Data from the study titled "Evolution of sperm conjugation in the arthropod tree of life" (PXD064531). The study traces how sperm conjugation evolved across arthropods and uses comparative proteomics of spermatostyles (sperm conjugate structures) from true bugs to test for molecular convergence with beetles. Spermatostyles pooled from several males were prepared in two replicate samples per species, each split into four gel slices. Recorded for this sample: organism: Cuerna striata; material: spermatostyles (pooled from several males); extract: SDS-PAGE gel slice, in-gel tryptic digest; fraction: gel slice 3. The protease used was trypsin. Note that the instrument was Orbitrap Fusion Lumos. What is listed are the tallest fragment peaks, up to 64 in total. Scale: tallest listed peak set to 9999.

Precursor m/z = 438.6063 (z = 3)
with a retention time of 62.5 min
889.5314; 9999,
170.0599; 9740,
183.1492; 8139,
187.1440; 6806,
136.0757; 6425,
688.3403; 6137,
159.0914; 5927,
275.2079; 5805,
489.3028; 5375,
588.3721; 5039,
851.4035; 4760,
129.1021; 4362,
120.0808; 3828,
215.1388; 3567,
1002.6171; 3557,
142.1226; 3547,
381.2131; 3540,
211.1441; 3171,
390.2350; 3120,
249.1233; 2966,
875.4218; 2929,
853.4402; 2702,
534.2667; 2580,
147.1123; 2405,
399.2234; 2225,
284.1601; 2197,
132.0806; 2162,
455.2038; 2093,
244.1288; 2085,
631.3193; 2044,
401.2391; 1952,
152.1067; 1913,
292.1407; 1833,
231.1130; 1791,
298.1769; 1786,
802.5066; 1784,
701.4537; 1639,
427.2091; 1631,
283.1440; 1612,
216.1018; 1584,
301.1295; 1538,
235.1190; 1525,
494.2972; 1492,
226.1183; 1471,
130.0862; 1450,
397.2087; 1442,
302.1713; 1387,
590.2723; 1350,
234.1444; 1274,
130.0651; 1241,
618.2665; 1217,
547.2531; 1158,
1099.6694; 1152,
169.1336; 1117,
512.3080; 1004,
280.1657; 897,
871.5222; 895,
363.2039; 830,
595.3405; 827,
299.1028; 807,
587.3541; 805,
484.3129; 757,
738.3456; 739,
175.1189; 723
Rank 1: LTPLSTIVVDKK
Match probability: 99%
Modifications: none; Error: +0.4 ppm; Matched intensity: 41%; Cleavages seen: 10 of 11; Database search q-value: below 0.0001; Measured neutral mass: 1312.797 Da
Fragment assignments:
889.5314; 9999 (y8),
170.0599; 9740 (?),
183.1492; 8139 (?),
187.1440; 6806 (a2),
136.0757; 6425 (?),
688.3403; 6137 (?),
159.0914; 5927 (?),
275.2079; 5805 (y2),
489.3028; 5375 (y4),
588.3721; 5039 (y5),
851.4035; 4760 (?),
129.1021; 4362 (y1-H2O),
120.0808; 3828 (?),
215.1388; 3567 (b2),
1002.6171; 3557 (y9),
142.1226; 3547 (?),
381.2131; 3540 (?),
211.1441; 3171 (?),
390.2350; 3120 (y3),
249.1233; 2966 (?),
875.4218; 2929 (?),
853.4402; 2702 (?),
534.2667; 2580 (?),
147.1123; 2405 (y1),
399.2234; 2225 (internal TPLS),
284.1601; 2197 (internal LST-H2O),
132.0806; 2162 (?),
455.2038; 2093 (?),
244.1288; 2085 (?),
631.3193; 2044 (?),
401.2391; 1952 (internal STIV),
152.1067; 1913 (?),
292.1407; 1833 (?),
231.1130; 1791 (?),
298.1769; 1786 (internal PLS),
802.5066; 1784 (y7),
701.4537; 1639 (y6),
427.2091; 1631 (?),
283.1440; 1612 (?),
216.1018; 1584 (?),
301.1295; 1538 (?),
235.1190; 1525 (?),
494.2972; 1492 (b5-H2O),
226.1183; 1471 (?),
130.0862; 1450 (y1-NH3),
397.2087; 1442 (?),
302.1713; 1387 (internal LST),
590.2723; 1350 (?),
234.1444; 1274 (?),
130.0651; 1241 (?),
618.2665; 1217 (?),
547.2531; 1158 (?),
1099.6694; 1152 (y10),
169.1336; 1117 (?),
512.3080; 1004 (b5),
280.1657; 897 (internal PLS-H2O),
871.5222; 895 (y8-H2O),
363.2039; 830 (?),
595.3405; 827 (b6-H2O),
299.1028; 807 (?),
587.3541; 805 (?),
484.3129; 757 (a5),
738.3456; 739 (?),
175.1189; 723 (?)